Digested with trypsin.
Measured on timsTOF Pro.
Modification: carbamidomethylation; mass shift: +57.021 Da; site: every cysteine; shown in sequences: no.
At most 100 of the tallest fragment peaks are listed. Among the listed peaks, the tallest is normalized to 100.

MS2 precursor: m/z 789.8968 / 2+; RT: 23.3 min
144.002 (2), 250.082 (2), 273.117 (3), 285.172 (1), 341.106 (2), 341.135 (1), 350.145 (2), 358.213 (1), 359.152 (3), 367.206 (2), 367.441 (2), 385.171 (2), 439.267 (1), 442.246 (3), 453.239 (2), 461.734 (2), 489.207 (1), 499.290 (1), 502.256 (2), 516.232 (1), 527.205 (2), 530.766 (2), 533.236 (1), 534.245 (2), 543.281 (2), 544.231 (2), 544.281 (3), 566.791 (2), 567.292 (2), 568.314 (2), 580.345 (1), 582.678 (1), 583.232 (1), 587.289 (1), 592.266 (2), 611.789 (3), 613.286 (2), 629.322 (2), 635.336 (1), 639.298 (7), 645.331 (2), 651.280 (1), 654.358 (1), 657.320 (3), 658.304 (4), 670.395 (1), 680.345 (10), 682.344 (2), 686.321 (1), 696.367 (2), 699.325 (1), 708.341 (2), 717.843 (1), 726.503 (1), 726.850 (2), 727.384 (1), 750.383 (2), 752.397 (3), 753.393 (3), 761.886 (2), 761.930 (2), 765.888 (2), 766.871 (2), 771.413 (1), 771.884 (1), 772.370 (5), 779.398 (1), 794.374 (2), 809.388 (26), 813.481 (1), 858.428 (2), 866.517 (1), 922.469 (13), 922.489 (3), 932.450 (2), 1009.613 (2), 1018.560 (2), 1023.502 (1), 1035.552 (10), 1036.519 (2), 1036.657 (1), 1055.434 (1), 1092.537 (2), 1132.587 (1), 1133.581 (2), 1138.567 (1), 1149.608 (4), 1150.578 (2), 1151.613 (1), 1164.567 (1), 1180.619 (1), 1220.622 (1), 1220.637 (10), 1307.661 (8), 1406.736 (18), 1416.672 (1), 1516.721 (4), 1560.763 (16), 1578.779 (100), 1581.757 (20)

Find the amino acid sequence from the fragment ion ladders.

The neutral mass of the precursor (m/z 789.8968, 2+) is 1577.779 Da.

Stepping through the y ions from the C-terminus, beginning from water plus a proton (19.018):
y? 442.246: +423.228 = a stretch that the mass alone does not identify
y? 543.281: +101.035 = T
y? 680.345: +137.064 = H
y? 809.388: +129.043 = E
y? 922.469: +113.081 = L/I
y? 1035.552: +113.083 = L/I
y? 1149.608: +114.056 = N
y? 1220.637: +71.029 = A
y? 1307.661: +87.024 = S
y? 1406.736: +99.075 = V
Last y ion to whole peptide (MH+): 172.05 = possibly D + G

The b ions, taken from the N-terminus, build up from a proton (1.007):
b? 359.152: +358.145 = a stretch that the mass alone does not identify
b? 544.231: +185.079 = possibly A + N, or G + Q
b? 657.320: +113.089 = L/I
b? 1036.519: +379.199 = a stretch that the mass alone does not identify

Partial sequence: (172.05 Da)VSANLLEHT(423.228 Da). Any L could be I.

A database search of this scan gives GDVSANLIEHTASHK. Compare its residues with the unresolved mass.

- GD: calculated 172.048, observed 172.05
- ASHK: calculated 423.223, observed 423.228
Peptide mass: 1577.780 Da (calculated).

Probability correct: 99%
Ion assignments: 273.12: internal SAN | 359.15: b4 | 442.25: y4 | 461.73: y8 2+ | 527.21: b6-NH3 | 543.28: y5 | 544.23: b6 | 566.79: y10-NH3 2+ | 567.29: y10-NH3 2+ isotope | 629.32: a7 | 639.30: b7-H2O | 645.33: y12-H2O 2+ | 657.32: b7 | 680.35: y6 | 708.34: b14-NH3 2+ | 752.40: b8-H2O | 753.39: b8-NH3 | 809.39: y7 | 922.47: y8 | 1035.55: y9 | 1036.52: b10 | 1132.59: y10-NH3 | 1149.61: y10 | 1220.64: y11 | 1307.66: y12 | 1406.74: y13 | 1578.78: p